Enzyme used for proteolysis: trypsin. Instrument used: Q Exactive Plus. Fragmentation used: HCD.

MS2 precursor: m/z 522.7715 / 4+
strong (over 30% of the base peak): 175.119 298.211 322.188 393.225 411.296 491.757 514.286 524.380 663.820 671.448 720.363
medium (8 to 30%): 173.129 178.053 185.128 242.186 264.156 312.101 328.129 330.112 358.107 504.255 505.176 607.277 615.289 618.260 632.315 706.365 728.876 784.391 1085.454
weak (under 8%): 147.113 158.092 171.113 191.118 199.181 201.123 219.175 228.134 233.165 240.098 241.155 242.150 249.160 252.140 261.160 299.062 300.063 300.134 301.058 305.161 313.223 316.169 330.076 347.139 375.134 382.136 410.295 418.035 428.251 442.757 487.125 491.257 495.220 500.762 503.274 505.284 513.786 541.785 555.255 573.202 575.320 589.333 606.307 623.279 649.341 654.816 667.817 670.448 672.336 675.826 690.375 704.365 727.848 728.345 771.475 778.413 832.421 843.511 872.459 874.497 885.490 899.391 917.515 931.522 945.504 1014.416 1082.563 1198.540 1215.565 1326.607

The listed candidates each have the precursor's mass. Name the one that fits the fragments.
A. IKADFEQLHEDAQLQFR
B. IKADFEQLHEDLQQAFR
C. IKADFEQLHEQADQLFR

B

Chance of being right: 99%
What each peak is: 663.82 = b11^2+, 393.23 = y3, 322.19 = y2, 720.36 = b12^2+, 175.12 = y1, 504.26 = y4-NH3, 784.39 = b13^2+, 632.32 = y5-NH3, 242.19 = b2, 503.27 = y4-H2O, 305.16 = y2-NH3, 917.52 = a8, 654.82 = b11-H2O^2+, 428.25 = b4, 649.34 = y5, 382.14 = internal HED, 158.09 = y1-NH3, 832.42 = b7, 541.79 = b9^2+, 606.31 = b10^2+, 495.22 = internal LHED, 704.37 = b6, 945.50 = b8, 313.22 = b3, 575.32 = b5, 1082.56 = b9